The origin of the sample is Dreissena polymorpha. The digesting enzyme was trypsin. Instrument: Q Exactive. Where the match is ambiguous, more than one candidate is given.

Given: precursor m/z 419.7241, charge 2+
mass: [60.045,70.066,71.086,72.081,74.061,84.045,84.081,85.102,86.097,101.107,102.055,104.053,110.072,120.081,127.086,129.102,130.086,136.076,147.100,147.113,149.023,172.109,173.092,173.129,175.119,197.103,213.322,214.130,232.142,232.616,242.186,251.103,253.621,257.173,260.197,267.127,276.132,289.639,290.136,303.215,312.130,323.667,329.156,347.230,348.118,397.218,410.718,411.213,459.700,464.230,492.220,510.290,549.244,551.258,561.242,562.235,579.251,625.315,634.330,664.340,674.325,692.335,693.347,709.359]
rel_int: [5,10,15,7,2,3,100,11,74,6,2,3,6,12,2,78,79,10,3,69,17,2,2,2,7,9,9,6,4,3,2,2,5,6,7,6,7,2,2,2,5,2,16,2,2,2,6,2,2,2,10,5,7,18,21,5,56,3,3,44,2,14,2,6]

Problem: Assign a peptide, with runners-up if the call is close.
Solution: GRDYSLK
How sure: 99%

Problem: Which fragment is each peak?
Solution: y1+ (147.113), y2+ (260.197), y3+ (347.230), y4+ (510.290), y5+ (625.315), b2+ (214.130), b3+ (329.156), b4+ (492.220), b5+ (579.251), b6+ (692.335), y1-H2O+ (129.102), y1-NH3+ (130.086), y2-H2O+ (242.186), b2-NH3+ (197.103), b3-NH3+ (312.130), b5-H2O+ (561.242), b6-H2O+ (674.325), a5+ (551.258), a6+ (664.340), prec-H2O++ (410.718), prec-NH3++ (411.213), internal-YS (251.103), S immonium (60.045), K-NH3 immonium (84.081), L/I immonium (86.097), K immonium (101.107), Y immonium (136.076)

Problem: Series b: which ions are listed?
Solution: b2, b3, b4, b5 and b6.

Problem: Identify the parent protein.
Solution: Fibrinogen C-terminal domain-containing protein (DPMN_067195, A0A9D4BSM4), residues 106 to 112.

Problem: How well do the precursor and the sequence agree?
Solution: Taking 419.7245 as the calculated m/z, the error equals -1.0 ppm.

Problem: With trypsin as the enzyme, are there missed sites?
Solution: 1 skipped, after R2.